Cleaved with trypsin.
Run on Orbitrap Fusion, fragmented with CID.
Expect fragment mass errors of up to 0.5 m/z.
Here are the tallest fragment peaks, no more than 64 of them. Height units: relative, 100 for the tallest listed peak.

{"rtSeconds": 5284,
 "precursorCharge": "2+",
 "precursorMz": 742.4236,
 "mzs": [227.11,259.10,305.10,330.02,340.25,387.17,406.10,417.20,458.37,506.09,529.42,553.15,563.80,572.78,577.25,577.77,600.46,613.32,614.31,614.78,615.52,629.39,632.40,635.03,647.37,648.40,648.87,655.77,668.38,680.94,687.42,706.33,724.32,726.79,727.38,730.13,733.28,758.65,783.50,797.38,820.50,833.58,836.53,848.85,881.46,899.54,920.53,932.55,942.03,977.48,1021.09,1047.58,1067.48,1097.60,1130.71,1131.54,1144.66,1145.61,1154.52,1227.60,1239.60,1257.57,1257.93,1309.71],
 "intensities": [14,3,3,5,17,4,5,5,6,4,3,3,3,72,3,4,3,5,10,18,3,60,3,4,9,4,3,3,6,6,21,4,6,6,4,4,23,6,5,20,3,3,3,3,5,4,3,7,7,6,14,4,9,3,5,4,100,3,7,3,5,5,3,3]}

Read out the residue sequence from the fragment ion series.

Precursor record: m/z 742.4236 | charge 2+ | neutral mass 1482.833 Da.

y-ion ladder, read starting at the C-terminus, from H2O plus a proton (19.018):
y? 387.17: +368.15 = a gap of unknown composition
y? 458.37: +71.20 = A
y? 529.42: +71.05 = A
y? 600.46: +71.04 = A
y? 687.42: +86.96 = S
y? 932.55: +245.13 = a gap that could be M + N
y? 1047.58: +115.03 = D
y? 1144.66: +97.08 = P
Last y -> MH+ (whole peptide): 339.18 = a gap of unknown composition

The b ladder begins at 1.007 (a proton) and is read from the N-terminus:
b2 227.11: +226.10 = a gap that could be E + P, or L/I + L/I
b3 340.25: +113.14 = L/I
b? 797.38: +457.13 = a gap of unknown composition
b? 1097.60: +300.22 = a gap that could be H + Y, or N + W
b? 1309.71: +212.11 = a gap that could be D + P, or L/I + V
How far from the last b ion to MH+ minus water? 156.12 = R

Result: <226.10>LPD<245.13>SAAA<212.11>R, incomplete where a mass is shown. I and L are not distinguished.

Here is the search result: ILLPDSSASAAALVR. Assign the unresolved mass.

226.10 Da is IL, whose residues add up to 226.168.
245.13 Da is SSA, whose residues add up to 245.101.
212.11 Da is LV, whose residues add up to 212.152.
Whole peptide: calculated 1482.841 Da, measured 1482.833.

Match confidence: almost certain, 99%
Annotation: b_2 = 227.11, b_3 = 340.25, y_3 = 387.17, y_4 = 458.37, y_5 = 529.42, y_12^2 = 572.78, y_6 = 600.46, y_13^2 = 629.39, y_7 = 687.42, prec-H2O^2 = 733.28, b_8 = 797.38, y_10 = 932.55, y_11 = 1047.58, b_12 = 1097.60, y_12 = 1144.66, y_12 13C = 1145.61, y_13-H2O = 1239.60, b_14 = 1309.71